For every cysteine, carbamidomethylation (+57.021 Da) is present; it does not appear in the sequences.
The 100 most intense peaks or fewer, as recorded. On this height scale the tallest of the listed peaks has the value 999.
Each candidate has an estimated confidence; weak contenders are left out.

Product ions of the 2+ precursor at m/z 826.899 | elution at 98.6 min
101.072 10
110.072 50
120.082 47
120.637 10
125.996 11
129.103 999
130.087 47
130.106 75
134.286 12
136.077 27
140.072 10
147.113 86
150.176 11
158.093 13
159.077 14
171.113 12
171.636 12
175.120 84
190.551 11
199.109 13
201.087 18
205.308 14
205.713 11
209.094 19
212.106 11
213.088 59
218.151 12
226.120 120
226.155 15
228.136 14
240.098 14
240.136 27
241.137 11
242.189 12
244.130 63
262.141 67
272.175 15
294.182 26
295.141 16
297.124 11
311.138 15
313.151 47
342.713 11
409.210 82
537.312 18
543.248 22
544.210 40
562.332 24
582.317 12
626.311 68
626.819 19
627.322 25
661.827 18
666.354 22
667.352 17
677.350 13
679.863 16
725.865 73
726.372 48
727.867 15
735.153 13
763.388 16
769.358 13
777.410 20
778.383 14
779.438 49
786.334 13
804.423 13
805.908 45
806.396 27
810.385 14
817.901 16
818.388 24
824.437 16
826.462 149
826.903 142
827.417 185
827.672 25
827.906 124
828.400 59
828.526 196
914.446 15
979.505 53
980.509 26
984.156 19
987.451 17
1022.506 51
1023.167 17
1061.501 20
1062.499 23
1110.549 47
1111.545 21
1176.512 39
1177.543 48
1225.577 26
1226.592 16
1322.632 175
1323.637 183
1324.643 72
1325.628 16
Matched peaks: {"147.113": "y1", "262.141": "y2", "409.210": "y3", "537.312": "y4", "666.354": "y5", "779.438": "y6", "979.505": "y8", "1110.549": "y9", "1225.577": "y10", "1322.632": "y11", "661.827": "y11^2", "725.865": "y12^2", "543.248": "b5", "987.451": "b9", "129.103": "y1-18", "130.087": "y1-17", "244.130": "y2-18", "313.151": "b3-18", "817.901": "precursor-18^2", "818.388": "precursor-17^2", "826.903": "precursor^2", "544.210": "internal PDMAE", "120.082": "Imm-F", "130.106": "y1-18 M+1", "667.352": "y5 M+1", "726.372": "y12^2 M+1", "980.509": "y8 M+1", "1111.545": "y9 M+1", "1323.637": "y11 M+1", "1324.643": "y11 M+2"}
Best candidate: SDKPDMAEIEKFDK
Confidence in the match: very strong
Calculated mass: 1651.7763 Da
Source protein: Thymosin beta-4 (TMSB4X, P62328)
Measured neutral mass: 1651.783 Da
Residues the ladder does not order: S1-D2, A7-E8

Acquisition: This one is from Homo sapiens. Sample conditions: material: cell line; strain: IOSE397. Digestion: trypsin. Fragmented using HCD.